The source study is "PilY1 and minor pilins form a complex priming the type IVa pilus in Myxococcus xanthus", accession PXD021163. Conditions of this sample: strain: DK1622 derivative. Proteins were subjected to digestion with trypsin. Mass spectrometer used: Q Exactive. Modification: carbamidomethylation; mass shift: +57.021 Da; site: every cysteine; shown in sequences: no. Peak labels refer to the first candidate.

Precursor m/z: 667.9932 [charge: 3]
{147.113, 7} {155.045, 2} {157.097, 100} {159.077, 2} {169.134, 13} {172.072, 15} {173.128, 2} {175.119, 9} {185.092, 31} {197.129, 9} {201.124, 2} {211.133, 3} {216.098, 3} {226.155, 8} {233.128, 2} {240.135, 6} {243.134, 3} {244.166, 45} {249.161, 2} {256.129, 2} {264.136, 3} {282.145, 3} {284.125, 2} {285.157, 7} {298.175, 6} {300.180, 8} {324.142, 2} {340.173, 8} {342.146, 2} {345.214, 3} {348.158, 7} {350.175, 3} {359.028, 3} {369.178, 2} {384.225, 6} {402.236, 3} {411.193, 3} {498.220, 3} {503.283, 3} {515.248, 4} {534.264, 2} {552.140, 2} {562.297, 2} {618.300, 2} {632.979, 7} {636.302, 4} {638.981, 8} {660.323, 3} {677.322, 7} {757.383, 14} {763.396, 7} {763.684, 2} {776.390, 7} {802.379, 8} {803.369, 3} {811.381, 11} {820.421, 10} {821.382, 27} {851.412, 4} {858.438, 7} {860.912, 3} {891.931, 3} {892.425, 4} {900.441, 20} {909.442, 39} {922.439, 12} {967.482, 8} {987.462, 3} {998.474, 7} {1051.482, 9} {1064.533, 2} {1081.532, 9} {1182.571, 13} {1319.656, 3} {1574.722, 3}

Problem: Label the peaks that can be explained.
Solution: 147.11 y1 +K; 244.17 y2 +P; 345.21 y3 +T; 402.24 y4 +G; 503.28 y5 +T; 763.40 y7 +PY; 820.42 y8 +G; 967.48 y9 +F; 1081.53 y10 +N; 660.32 y12^2+ +HT; 811.38 y15^2+ +TNS; 860.91 y16^2+ +V; 909.44 y17^2+ +P; 638.98 y18^3+ +P; 185.09 b2 +SP; 282.15 b3 +P; 226.16 y2-H2O; 384.23 y4-H2O; 900.44 y17-H2O^2+; 264.14 b3-H2O; 802.38 b8-H2O; 803.37 b8-NH3; 157.10 a2; 159.08 int(TG); 169.13 int(PV-CO); 173.13 int(VT-CO); 197.13 int(PV); 201.12 int(VT); 216.10 int(TN); 256.13 int(GTP); 298.18 int(PVT)

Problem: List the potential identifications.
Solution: SPPVTNSHTNFGPYTGTPK 0.99